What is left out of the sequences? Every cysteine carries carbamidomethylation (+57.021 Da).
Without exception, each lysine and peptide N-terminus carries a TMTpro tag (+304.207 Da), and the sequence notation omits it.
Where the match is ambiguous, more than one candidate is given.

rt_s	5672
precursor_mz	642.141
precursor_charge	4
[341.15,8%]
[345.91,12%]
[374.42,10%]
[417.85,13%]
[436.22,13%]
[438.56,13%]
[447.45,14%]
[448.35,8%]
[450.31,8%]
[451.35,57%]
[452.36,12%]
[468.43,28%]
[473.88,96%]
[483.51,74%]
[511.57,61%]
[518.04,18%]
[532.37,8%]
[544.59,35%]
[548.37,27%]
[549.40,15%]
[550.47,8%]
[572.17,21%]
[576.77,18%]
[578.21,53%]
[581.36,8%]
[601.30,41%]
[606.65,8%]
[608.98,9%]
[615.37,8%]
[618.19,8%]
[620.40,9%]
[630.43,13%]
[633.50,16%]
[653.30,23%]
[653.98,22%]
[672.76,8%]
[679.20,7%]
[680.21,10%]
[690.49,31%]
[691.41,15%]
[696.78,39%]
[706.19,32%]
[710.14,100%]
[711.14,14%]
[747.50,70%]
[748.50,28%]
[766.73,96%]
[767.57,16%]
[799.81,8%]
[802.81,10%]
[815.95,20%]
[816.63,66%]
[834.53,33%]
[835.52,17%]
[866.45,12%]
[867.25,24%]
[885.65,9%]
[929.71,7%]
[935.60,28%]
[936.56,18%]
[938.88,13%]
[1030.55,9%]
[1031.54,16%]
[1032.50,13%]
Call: DLKPENILVTSGGT[Dehydrated]VK
Assignment confidence: 0.85
Not ruled out: none
Modified residues: dehydration on T14; Formula: C97[13C]21H200N22[15N]6O33; Calculated monoisotopic mass: 2564.5359 Da; Share of listed intensity explained: 46%; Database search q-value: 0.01; From protein: Cyclin-dependent kinase 4 (CDK4, P11802); Species: Homo sapiens; Precursor neutral mass: 2564.535 Da; Order not shown by the fragments: D1-K3, P4-I7, T14-V15
Matched peaks:
m/z 345.91: y4++
m/z 374.42: y5++
m/z 417.85: y6++
m/z 451.35: y1
m/z 452.36: y1 isotope
m/z 468.43: y7++
m/z 483.51: b3++
m/z 518.04: y8++
m/z 633.50: y3
m/z 690.49: y4
m/z 691.41: y4 isotope
m/z 710.14: b7++
m/z 747.50: y5
m/z 748.50: y5 isotope
m/z 766.73: b8++
m/z 815.95: b9++
m/z 834.53: y6
m/z 835.52: y6 isotope
m/z 929.71: b12-H2O++
m/z 935.60: y7
m/z 936.56: y7 isotope
m/z 938.88: b12++

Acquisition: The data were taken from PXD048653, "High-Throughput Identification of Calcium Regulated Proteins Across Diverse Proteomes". Source species: Homo sapiens. Recorded for this sample: strain: HEK293T; material: cell lysate, soluble fraction after heating; treatment: thermal gradient 42-62 °C (PISA); fraction: 2. Proteins were digested with trypsin. The instrument was Orbitrap Eclipse, and the fragmentation method was CID. Expect fragment mass errors of up to 0.5 m/z.